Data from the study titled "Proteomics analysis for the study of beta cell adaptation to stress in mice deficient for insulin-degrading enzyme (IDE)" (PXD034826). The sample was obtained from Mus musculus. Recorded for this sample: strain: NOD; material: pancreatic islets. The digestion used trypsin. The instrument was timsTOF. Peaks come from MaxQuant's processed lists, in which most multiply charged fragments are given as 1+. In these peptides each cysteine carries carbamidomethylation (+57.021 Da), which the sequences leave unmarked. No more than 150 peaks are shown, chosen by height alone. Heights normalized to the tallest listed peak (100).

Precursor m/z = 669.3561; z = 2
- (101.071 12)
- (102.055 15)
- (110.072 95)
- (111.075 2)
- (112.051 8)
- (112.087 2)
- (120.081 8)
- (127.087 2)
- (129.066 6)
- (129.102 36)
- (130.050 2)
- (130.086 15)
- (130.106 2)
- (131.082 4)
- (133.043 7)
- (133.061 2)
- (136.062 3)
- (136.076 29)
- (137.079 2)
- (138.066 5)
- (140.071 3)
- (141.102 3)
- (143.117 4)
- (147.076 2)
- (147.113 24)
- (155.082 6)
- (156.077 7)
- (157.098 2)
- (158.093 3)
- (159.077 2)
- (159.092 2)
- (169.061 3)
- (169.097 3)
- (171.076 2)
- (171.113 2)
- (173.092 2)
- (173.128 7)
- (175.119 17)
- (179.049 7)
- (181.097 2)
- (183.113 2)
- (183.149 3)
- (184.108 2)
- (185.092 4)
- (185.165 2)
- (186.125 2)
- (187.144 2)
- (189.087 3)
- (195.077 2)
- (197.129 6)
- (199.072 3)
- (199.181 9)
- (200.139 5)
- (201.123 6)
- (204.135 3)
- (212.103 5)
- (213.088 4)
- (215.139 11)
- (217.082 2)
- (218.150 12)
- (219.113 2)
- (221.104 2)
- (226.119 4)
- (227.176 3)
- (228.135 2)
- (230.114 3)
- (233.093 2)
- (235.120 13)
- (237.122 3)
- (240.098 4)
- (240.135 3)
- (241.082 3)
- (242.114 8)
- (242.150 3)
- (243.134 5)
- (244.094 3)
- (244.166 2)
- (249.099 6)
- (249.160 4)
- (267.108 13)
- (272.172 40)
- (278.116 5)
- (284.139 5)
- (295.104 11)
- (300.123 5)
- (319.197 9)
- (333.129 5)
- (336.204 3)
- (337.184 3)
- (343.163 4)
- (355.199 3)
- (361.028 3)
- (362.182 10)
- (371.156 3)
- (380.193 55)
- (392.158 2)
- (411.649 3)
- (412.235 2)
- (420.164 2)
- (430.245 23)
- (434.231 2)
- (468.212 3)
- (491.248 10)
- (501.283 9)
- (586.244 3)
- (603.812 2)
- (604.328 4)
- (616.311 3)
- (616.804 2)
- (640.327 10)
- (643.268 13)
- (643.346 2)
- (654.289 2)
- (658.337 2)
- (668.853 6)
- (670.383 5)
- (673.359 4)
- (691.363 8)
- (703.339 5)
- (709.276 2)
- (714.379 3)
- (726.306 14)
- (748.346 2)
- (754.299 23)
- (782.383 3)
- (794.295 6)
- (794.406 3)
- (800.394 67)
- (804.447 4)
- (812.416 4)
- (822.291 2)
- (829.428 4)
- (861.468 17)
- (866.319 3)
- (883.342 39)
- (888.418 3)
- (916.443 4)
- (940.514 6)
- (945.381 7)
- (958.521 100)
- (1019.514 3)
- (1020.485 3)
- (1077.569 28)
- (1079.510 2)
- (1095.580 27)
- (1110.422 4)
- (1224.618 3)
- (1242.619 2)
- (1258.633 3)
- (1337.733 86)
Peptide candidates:
1. IEHPGLSIGDTAK - 99%
PTMs: none | Theoretical neutral mass: 1336.6987 Da | Share of listed intensity explained: 40% | Protein match: High mobility group protein B2 (Hmgb2, P30681) | Location: 115-127 | Residues whose order the peaks leave open: G9-D10
Annotation:
147.113: y1
218.150: y2
319.197: y3
491.248: y5
604.328: y6
691.363: y7
804.447: y8
861.468: y9
958.521: y10
1095.580: y11
1224.618: y12
243.134: b2
380.193: b3
1019.514: b10
129.102: y1-H2O
130.086: y1-NH3
200.139: y2-H2O
201.123: y2-NH3
940.514: y10-H2O
1077.569: y11-H2O
603.812: y12-H2O(2+)
362.182: b3-H2O
215.139: a2
355.199: int PGLS
102.055: imm(E)
110.072: imm(H)
111.075: imm(H) 13C
130.106: y1-H2O 13C